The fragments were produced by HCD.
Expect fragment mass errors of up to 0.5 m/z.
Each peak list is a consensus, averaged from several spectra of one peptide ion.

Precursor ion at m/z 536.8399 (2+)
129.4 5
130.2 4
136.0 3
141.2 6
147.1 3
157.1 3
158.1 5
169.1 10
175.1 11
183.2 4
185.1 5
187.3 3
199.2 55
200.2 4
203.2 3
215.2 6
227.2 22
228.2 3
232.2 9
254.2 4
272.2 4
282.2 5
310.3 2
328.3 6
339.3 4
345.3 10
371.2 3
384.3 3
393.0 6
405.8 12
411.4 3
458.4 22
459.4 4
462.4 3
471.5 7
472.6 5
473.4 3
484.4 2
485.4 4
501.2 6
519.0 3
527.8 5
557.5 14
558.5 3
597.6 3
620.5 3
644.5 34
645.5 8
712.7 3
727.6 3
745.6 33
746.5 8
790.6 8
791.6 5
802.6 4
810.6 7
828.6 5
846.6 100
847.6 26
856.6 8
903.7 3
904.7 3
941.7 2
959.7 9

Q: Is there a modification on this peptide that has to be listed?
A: Negative.

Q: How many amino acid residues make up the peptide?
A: It has 10 residues.

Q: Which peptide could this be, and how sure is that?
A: LLTTSVLIGR
Est. probability: 0.99

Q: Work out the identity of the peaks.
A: 157.1 (y1-H2O), 158.1 (y1-NH3), 175.1 (y1), 199.2 (a2), 215.2 (y2-NH3), 227.2 (b2), 232.2 (y2), 310.3 (b3-H2O), 345.3 (y3), 411.4 (b4-H2O), 458.4 (y4), 459.4 (y4 iso1), 557.5 (y5), 558.5 (y5 iso1), 644.5 (y6), 645.5 (y6 iso1), 727.6 (y7-H2O), 745.6 (y7), 746.5 (y7 iso1), 828.6 (y8-H2O), 846.6 (y8), 847.6 (y8 iso1), 959.7 (y9)

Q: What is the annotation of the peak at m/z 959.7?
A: m/z 959.7 = y9; the last 9 residues (LTTSVLIGR), charge 1+.

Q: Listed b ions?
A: b2.

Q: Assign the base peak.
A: The ion y8 accounts for m/z 846.6: the last 8 residues (TTSVLIGR), charge 1+.

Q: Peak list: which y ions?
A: y1, y2, y3, y4, y5, y6, y7, y8 and y9.